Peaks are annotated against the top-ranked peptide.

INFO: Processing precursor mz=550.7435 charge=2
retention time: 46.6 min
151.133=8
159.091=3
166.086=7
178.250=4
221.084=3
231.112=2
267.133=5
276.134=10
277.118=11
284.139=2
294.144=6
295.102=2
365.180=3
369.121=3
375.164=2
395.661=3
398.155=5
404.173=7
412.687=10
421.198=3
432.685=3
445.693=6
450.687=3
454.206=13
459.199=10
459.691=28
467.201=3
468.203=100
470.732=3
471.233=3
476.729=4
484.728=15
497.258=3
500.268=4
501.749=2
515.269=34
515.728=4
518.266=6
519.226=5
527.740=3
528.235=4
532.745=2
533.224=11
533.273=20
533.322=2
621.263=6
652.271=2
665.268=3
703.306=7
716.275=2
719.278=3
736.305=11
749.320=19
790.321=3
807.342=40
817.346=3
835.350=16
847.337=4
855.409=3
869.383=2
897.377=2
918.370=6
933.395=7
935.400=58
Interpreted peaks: y1 = 166.09, y2 = 294.14, y3 = 365.18, y7 = 817.35, b2 = 284.14, b3 = 421.20, b5 = 665.27, b6 = 736.31, b7 = 807.34, b7(2+) = 404.17, b8 = 935.40, b8(2+) = 468.20, y2-H2O = 276.13, y2-NH3 = 277.12, y8-NH3 = 897.38, b8-NH3 = 918.37, b8-H2O(2+) = 459.20, b8-NH3(2+) = 459.69, PHEDAA internal = 621.26, immonium W = 159.09
Proposed peptide: WPHEDAAQF (prob. 99%)
Modified residues: none; Chemical formula: C51H65N13O15; Precursor mass error: +0.1 ppm; Backbone bonds with an ion: 6 of 8; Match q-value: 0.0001; Organism: Homo sapiens; Order not fixed by the main ion series: W1-P2, E4-D5

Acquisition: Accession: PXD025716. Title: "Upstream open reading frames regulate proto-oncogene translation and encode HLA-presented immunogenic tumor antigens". Sample: Homo sapiens. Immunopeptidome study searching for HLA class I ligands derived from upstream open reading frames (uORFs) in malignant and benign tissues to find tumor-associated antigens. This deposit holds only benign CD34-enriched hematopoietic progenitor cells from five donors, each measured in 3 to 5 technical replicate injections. Peptides analyzed as is, no protease digest. Ion dissociation was performed by CID.